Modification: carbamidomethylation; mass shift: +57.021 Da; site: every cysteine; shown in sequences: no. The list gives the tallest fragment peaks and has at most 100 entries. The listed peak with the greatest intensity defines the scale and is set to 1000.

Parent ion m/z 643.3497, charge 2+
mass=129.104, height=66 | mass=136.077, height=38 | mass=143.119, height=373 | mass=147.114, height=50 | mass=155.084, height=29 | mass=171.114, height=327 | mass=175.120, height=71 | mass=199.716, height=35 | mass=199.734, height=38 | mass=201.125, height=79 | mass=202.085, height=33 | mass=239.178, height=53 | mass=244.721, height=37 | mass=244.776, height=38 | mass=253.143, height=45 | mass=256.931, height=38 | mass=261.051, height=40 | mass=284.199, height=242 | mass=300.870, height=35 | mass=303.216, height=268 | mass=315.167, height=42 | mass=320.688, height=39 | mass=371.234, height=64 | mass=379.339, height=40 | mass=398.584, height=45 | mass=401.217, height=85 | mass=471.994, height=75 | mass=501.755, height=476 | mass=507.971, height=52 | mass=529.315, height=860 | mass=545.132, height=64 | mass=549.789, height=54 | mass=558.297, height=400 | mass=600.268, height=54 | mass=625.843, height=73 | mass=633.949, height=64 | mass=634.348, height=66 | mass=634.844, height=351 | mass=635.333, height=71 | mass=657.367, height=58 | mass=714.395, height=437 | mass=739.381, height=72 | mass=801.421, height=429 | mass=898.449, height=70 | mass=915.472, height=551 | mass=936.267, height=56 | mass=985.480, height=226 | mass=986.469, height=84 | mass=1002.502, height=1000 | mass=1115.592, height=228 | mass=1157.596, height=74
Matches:
1. GLLSNSGQPERK (99%)
Mods: none
Molecular formula: C53H92N18O19
Explained intensity: 84%
Bonds covered: 9 of 11
From protein: Ras GTPase-activating protein-binding protein 2 (G3BP2, Q9UN86)
Protein's organism: Homo sapiens
Marked peaks: 129.10 = y1-H2O, 143.12 = a2, 147.11 = y1, 171.11 = b2, 201.13 = internal LS, 202.09 = internal SN, 284.20 = b3, 303.22 = y2, 315.17 = internal LSN, 371.23 = b4, 401.22 = y7++, 501.76 = y9++, 529.32 = y4, 549.79 = y10-NH3++, 558.30 = y10++, 634.35 = prec-H2O++, 634.84 = prec-NH3++, 657.37 = y5, 714.40 = y6, 739.38 = b8-H2O, 801.42 = y7, 898.45 = y8-NH3, 915.47 = y8, 985.48 = y9-NH3, 1002.50 = y9, 1115.59 = y10

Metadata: The sample derives from Homo sapiens. Fragmentation by HCD.